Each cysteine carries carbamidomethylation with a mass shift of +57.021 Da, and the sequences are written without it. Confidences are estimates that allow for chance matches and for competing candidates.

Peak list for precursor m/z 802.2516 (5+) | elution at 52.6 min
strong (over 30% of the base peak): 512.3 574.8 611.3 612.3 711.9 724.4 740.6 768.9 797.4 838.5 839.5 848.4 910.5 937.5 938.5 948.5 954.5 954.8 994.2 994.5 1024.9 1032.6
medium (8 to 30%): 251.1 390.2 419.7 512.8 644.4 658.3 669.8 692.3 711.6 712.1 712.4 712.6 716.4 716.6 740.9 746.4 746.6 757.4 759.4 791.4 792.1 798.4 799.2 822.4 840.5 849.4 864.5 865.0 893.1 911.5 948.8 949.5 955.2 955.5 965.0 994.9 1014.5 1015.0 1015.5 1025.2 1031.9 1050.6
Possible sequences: {"EAEIKNGRLALTGMLGLEVQRHVTGVSPLVNLVEHVK": 0.90}
Mods: none
Monoisotopic mass: 4006.2150 Da
Backbone bonds with an ion: 10 of 36
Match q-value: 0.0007
Protein match: Chloroplast light-harvesting complex I protein (Lhca5, A8HPC6)
Position in protein: 317-353
Order not fixed by the main ion series: E1-L11, T12-R21, H22-V23, T24-S27, E34-K37
Explained peaks: y7 (838.5) | y5 (611.3) | y7 M+1 (839.5) | y4 (512.3) | y5 M+1 (612.3) | b27^3 (954.5) | y6 (724.4) | b9-NH3 (994.5) | y26^3 (938.5) | y8 (937.5) | y16^2 (864.5) | y7^2 (419.7) | y14^2 (746.6) | y9 (1050.6)

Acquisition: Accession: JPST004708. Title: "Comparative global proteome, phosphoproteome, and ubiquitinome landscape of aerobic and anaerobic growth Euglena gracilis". Derived from Euglena gracilis. Recorded for this sample: strain: NIES-48; material: cells; treatment: aerobic; medium: nitrogen-free modified Cramer-Myers medium pH 3.5; extract: K-epsilon-GG ubiquitin remnant peptide enrichment; method: timsTOF HT, 60 min gradient, DDA. Enzymatic digestion was performed using trypsin. Fragments were measured at unit resolution, so match them within 0.5 m/z.